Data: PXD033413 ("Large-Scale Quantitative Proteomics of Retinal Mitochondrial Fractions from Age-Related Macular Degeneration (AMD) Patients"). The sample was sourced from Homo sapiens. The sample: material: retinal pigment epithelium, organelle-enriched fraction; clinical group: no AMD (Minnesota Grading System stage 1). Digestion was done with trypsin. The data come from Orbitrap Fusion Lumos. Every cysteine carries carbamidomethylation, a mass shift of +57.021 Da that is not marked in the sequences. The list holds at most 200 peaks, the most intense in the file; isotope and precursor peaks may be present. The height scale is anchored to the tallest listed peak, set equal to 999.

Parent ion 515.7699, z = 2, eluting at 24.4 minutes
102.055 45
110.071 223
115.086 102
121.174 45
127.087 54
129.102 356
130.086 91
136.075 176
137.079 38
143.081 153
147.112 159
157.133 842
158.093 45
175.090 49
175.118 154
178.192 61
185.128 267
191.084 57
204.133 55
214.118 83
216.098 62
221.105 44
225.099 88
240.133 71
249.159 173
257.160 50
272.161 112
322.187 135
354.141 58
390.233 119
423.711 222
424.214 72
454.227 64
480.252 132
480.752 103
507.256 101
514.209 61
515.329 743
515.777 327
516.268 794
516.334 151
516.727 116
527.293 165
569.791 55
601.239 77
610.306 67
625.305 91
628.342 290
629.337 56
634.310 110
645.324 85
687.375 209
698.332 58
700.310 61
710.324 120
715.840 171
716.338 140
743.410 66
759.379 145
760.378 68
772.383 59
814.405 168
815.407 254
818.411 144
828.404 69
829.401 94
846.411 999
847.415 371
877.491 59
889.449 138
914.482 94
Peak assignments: {"147.112": "y1+ +K", "390.233": "y4+ +GSV", "527.293": "y5+ +H", "628.342": "y6+ +T", "759.379": "y7+ +M", "846.411": "y8+ +S", "423.711": "y8++", "480.252": "y9++ +L", "185.128": "b2+ +AL", "272.161": "b3+ +S", "698.332": "b7+", "129.102": "y1-H2O+", "130.086": "y1-NH3+", "828.404": "y8-H2O+", "157.133": "a2+", "507.256": "precursor-NH3++", "110.071": "immonium H", "424.214": "y8++ iso1", "480.752": "y9++ iso1", "760.378": "y7+ iso1", "847.415": "y8+ iso1"}
Rank 1: ALSMTHGSVK
How sure: 99%
Could also be: none found
Mods: none
Theoretical neutral mass: 1029.5277 Da
Precursor mass error: -2.4 ppm
Matched intensity: 44%
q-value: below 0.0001
Source protein: Sodium-dependent phosphate transporter 2 (SLC20A2, Q08357)
Measured neutral mass: 1029.525 Da
Order not shown by the fragments: S8-V9